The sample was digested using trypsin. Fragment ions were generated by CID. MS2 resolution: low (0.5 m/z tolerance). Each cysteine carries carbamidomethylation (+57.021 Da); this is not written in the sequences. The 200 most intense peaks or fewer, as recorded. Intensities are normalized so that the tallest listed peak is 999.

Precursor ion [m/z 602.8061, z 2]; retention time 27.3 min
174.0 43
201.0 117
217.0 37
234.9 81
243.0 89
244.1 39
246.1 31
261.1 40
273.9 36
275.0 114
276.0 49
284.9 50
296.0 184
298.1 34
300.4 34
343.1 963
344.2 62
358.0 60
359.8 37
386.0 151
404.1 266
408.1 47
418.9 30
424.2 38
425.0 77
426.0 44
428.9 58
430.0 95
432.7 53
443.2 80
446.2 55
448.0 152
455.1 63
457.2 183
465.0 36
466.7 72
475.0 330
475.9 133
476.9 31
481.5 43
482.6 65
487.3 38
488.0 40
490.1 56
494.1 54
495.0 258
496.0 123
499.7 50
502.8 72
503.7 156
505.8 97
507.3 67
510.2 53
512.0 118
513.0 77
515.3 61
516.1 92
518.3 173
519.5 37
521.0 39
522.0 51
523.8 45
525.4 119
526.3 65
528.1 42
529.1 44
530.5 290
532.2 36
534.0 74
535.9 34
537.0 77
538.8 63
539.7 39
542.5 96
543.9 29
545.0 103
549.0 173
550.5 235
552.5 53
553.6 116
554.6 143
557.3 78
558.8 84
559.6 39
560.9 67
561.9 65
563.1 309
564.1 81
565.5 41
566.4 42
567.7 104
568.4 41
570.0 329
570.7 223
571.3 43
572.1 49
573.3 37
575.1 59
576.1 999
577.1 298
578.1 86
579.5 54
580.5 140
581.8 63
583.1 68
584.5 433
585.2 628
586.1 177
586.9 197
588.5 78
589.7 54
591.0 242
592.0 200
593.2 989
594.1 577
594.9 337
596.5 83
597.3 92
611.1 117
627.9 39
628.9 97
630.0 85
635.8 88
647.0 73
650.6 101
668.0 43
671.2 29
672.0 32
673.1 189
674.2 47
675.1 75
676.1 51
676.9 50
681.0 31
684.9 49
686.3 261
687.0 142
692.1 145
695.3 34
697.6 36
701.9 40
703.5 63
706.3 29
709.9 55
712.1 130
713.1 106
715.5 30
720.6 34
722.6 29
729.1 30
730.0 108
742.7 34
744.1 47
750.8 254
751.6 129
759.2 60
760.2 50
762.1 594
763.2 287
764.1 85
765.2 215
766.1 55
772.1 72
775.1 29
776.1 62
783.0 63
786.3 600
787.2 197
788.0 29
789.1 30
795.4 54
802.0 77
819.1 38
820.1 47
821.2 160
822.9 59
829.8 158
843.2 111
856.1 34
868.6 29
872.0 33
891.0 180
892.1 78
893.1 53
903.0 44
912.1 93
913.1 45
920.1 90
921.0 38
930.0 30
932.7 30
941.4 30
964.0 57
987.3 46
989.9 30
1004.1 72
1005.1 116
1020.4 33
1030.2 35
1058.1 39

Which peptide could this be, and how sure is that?
EALESVTAEQK (confidence 0.99)

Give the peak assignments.
275.0 y2, 404.1 y3, 475.0 y4, 576.1 y5, 762.1 y7, 201.0 b2, 443.2 b4, 386.0 y3-H2O, 296.0 b3-H2O, 425.0 b4-H2O, 512.0 b5-H2O, 611.1 b6-H2O, 475.9 y4 isotope, 577.1 y5 isotope, 763.2 y7 isotope

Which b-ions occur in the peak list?
b2 and b4.

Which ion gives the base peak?
Identity of m/z 576.1: y5 - the last 5 residues (TAEQK), charge 1+.